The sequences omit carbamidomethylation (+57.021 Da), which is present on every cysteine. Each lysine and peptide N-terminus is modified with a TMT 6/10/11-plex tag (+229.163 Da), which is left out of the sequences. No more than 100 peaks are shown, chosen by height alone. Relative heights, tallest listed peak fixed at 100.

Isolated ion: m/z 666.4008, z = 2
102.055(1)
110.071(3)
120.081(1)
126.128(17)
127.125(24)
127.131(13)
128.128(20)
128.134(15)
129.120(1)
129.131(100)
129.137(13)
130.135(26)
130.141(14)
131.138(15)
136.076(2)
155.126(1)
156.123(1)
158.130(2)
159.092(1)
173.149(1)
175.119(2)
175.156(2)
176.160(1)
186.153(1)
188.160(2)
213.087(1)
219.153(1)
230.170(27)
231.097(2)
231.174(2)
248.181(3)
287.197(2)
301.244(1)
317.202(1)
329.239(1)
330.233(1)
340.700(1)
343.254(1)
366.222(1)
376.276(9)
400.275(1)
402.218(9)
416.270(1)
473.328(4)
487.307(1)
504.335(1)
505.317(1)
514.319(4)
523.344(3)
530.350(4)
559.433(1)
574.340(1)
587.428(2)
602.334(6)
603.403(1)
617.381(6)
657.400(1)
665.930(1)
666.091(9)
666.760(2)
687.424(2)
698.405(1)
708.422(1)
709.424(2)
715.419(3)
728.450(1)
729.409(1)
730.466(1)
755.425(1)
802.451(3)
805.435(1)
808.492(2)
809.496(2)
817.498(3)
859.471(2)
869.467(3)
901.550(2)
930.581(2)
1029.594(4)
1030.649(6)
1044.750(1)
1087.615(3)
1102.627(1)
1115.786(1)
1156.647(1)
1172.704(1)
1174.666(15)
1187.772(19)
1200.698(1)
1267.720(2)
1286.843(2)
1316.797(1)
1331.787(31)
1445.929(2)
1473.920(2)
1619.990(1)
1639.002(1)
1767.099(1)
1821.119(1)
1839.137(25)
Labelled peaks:
y1 +K 376.276
y2 +P 473.328
y3 +G 530.350
y4 +S 617.381
y5 +I 730.466
y6 +S 817.498
y7 +I 930.581
b2 +GD 402.218
b4 +IS 602.334
b5 +I 715.419
b6 +S 802.451
b7 +G 859.471
a3 487.307
a4 574.340
a5 687.424
precursor-H2O 2+ 657.400
precursor 1331.787
cleaved tag 230.170
tag reporter 126.128
tag reporter 127.125
tag reporter 127.131
tag reporter 128.128
tag reporter 128.134
tag reporter 129.131
tag reporter 129.137
tag reporter 130.135
tag reporter 130.141
tag reporter 131.138
cleaved tag M+1 231.174
Hits:
#1 GDISISGPK (prob. 0.99)
PTMs: only the fixed ones; Mass error: +0.6 ppm; Matched intensity: 68%; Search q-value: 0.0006; Protein: Neuroblast differentiation-associated protein AHNAK (AHNAK, Q09666); Protein positions: 655-663; Precursor neutral mass: 1330.787 Da; Residues the ladder does not order: G1-D2

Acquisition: The specimen is from Homo sapiens. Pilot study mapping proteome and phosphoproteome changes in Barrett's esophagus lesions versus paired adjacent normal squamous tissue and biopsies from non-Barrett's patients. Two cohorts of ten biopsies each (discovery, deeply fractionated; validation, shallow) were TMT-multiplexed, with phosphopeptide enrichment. Sample conditions: material: esophageal biopsy; multiplexed: Barrett's esophagus, paired adjacent normal and non-Barrett's control biopsies. For digestion, trypsin was used. The data come from Q Exactive HF-X. Note that fragments of known charge are reported as if singly charged.